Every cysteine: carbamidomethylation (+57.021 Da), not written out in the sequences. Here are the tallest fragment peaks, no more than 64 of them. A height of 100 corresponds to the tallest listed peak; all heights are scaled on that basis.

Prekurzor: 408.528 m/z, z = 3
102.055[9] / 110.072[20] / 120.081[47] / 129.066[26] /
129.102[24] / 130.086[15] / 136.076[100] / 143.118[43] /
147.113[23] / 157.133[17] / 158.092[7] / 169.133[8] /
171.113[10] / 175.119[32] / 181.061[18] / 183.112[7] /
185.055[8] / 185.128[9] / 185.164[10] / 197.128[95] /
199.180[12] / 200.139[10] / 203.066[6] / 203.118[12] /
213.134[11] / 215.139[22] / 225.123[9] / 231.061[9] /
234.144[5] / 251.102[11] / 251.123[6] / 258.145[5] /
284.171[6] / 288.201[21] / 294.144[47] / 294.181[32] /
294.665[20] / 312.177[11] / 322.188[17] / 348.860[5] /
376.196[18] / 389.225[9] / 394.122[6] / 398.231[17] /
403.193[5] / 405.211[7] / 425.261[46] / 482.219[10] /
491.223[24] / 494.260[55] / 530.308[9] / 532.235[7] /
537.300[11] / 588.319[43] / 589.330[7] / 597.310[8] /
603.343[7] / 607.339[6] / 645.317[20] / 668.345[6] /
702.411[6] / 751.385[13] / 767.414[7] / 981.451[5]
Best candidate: EIDDYYHLR
Confidence in the match: secure, 99%
PTMs: none; Elemental formula: C55H78N14O18; Calculated mass: 1222.5619 Da; Observed mass: 1222.562 Da; Order taken from the database: E1-I2
Fragment annotation: a1 at 102.055 | Imm-H at 110.072 | Imm-Y at 136.076 | y1-NH3 at 158.092 | y1 at 175.119 | y3 2+ at 213.134 | a2 at 215.139 | b2-H2O at 225.123 | y2 at 288.201 | y4 2+ at 294.665 | y5 2+ at 376.196 | internal DDY at 394.122 | y3 at 425.261 | y7-H2O 2+ at 482.219 | y7 2+ at 491.223 | y4 at 588.319 | y5 at 751.385

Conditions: In terms of species, the sample is from Marchantia polymorpha. Recorded for this sample: run type: fraction series; material: thallus with rhizoids; pooled conditions: Tak-1, Tak-2, Mpfer-1, Mpmri-1; extract: strong cation exchange fractionation; fraction: SCX fraction 8. Enzymatic digestion was performed using trypsin. Peptides were fragmented with HCD and the spectra were recorded on Q Exactive Plus.